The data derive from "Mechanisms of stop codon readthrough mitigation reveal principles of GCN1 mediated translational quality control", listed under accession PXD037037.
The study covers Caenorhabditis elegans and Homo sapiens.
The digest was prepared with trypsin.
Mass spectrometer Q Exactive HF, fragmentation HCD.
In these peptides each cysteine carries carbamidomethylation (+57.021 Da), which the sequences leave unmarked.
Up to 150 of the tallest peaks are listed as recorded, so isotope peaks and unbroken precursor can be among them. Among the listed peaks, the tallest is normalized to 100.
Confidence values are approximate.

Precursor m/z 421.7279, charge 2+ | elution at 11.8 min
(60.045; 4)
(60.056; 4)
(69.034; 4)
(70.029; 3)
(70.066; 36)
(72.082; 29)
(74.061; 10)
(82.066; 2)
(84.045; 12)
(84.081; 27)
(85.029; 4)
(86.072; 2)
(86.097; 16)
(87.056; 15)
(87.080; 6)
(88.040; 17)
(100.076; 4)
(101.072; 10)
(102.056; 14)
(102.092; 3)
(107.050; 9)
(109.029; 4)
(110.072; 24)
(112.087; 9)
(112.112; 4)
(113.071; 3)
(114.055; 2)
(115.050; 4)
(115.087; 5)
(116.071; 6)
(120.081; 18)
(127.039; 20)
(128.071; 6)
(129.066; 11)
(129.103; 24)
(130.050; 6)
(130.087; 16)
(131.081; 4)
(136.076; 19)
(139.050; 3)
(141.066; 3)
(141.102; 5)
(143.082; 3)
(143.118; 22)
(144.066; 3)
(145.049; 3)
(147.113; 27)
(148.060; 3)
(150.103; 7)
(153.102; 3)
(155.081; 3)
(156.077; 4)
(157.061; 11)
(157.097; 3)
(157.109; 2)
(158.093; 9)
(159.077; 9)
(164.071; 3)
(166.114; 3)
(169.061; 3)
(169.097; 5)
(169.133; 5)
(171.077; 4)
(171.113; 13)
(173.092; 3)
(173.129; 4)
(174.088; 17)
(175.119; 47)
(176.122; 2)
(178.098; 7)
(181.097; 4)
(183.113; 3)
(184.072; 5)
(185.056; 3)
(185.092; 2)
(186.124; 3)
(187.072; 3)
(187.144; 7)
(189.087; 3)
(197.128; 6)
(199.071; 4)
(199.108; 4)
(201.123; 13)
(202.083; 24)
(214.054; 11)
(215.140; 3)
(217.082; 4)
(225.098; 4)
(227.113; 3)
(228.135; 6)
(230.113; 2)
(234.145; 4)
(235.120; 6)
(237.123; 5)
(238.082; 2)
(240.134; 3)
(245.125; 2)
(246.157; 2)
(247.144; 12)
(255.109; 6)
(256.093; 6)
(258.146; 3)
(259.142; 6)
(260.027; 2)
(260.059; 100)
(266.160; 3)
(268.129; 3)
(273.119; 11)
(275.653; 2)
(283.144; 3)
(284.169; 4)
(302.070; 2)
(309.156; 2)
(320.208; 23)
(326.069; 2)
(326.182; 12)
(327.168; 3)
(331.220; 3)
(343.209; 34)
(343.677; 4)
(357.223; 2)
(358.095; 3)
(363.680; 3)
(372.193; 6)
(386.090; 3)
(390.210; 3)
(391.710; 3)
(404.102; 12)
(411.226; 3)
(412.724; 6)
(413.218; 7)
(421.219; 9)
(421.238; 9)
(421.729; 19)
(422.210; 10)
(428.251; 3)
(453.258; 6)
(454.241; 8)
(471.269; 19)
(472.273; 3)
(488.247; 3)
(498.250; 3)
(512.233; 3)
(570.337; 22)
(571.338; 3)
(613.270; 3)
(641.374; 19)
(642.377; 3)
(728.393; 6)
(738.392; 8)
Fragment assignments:
- y1, 175.119
- imm P, 70.066
- y3, 343.209
- imm V, 72.082
- b2, 202.083
- y5, 570.337
- y4, 471.269
- p 2+, 421.729
- y6, 641.374
- a2, 174.088
- a1, 87.056
- imm Q-NH3, 84.045
- y3-NH3, 326.182
- b3, 273.119
- imm Q, 101.072
- imm R-NH3, 112.087
- y1-NH3, 158.093
- y4-NH3, 454.241
- p-NH3 2+, 413.218
- b3-H2O, 255.109
- p-H2O 2+, 412.724
- y4-H2O, 453.258
- b3-NH3, 256.093
- b4, 372.193
- b2-H2O, 184.072
- imm S, 60.045
- y6 13C, 642.377
- internal SAV, 258.146
- y4 13C, 472.273
- y5 13C, 571.338
- b2-NH3, 185.056
- internal SAV-H2O, 240.134
- y1 13C, 176.122
- y1-H2O, 157.109
- y2, 246.157
- a3, 245.125
Candidates, best first: {"NSAVQPAR": "99%"}
Monoisotopic mass: 841.4406 Da
Precursor error: +0.8 ppm
Share of listed intensity explained: 34%
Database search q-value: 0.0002
Protein match: Polypeptide N-acetylgalactosaminyltransferase 5 (gly-5, Q95ZJ1)
Taxon: Caenorhabditis elegans
Precursor neutral mass: 841.441 Da
Residues the ladder does not order: N1-S2